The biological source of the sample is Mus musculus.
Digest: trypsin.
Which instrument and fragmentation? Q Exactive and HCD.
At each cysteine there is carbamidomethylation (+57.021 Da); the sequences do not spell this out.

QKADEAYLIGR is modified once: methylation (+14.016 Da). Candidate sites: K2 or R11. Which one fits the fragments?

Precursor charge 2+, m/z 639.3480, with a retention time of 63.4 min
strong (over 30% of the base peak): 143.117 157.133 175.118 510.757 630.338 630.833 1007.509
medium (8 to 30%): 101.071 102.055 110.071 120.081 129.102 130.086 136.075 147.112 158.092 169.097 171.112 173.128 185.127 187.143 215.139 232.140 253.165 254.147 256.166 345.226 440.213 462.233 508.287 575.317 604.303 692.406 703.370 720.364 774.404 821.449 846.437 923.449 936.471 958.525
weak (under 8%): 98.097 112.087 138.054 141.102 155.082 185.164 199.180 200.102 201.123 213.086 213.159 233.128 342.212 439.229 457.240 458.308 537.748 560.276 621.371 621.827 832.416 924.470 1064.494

The site that agrees with y1 at 175.118, y7 at 821.449 and y9 at 1007.509 is K2 and not R11. Localized to K2: QK(me)ADEAYLIGR.

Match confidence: probable
Explained peaks: a1 (101.071), Imm-E (102.055), Imm-R-17 (112.087), Imm-Y (136.075), IG-28 internal (143.117), y1-17 (158.092), IG internal (171.112), y1 (175.118), y2 (232.140), b2-18 (253.165), b2-17 (254.147), b3 (342.212), y3 (345.226), b4-18 (439.229), b4-17 (440.213), b4 (457.240), y4 (458.308), y10^2 (575.317), y5 (621.371), p-18^2 (630.338), p-17^2 (630.833), y6 (692.406), y7 (821.449), y8 (936.471), y9 (1007.509)